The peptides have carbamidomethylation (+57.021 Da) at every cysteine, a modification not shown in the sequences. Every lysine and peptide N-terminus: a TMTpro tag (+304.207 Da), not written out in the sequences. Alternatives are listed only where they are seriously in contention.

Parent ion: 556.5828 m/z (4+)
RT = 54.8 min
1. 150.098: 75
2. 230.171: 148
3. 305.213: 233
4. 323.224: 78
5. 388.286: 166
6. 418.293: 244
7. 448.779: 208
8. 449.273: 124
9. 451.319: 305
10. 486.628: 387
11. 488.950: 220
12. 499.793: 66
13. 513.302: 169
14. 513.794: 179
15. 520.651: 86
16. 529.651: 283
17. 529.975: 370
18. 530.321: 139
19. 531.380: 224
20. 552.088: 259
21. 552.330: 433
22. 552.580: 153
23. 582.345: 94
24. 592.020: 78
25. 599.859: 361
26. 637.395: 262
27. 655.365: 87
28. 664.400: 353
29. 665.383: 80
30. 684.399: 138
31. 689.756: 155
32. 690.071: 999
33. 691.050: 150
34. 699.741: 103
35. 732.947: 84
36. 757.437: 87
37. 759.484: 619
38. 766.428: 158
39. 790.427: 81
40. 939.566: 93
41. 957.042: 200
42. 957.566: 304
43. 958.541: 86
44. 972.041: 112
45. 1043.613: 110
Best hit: ILLDHEKEWK
Confidence: 65%
Other candidates: IILDHEKEWK (prob. 30%)
Mass alone cannot separate the I and L versions.
Observed mass: 2222.302 Da
Identified fragments (first sequence):
| m/z | ion |
|---|---|
| 305.21 | tag ion |
| 418.29 | b1 |
| 448.78 | b5++ |
| 451.32 | y1 |
| 486.63 | b7+++ |
| 488.95 | y6+++ |
| 513.30 | b6++ |
| 529.65 | b8+++ |
| 531.38 | b2 |
| 552.09 | parent-H2O++++ |
| 552.33 | parent-NH3++++ |
| 552.58 | parent-NH3++++ M+1 |
| 637.40 | y2 |
| 664.40 | y5++ |
| 759.48 | b4 |
| 766.43 | y3 |
| 790.43 | y7++ |

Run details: Organisms in this study: Homo sapiens and Bos taurus. Conditions of this sample: strain: Expi293; material: cell line tryptic peptides; treatment: Tris quench. Proteins were digested with trypsin. Peptides were fragmented with HCD and the spectra were recorded on Orbitrap Ascend.